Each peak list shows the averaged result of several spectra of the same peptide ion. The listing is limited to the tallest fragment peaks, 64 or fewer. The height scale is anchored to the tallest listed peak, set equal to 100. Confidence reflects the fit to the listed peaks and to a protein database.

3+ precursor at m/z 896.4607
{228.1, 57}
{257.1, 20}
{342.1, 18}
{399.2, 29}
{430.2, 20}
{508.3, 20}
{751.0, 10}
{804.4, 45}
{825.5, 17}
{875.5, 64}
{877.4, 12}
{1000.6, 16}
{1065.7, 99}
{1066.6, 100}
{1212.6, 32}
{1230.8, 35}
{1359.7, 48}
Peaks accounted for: y6 at 804.4 | y7 at 875.5 | y10 at 1212.6 | y11 at 1359.7 | y19++ at 1065.7
Rank 1: LN(deam)TEVLGVSIDSVFSHLAWVQTDR
Probability correct: 60%
Other contenders: -

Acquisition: Source species: Zea mays. Fragmentation type: HCD. Fragments were measured at unit resolution, so match them within 0.5 m/z.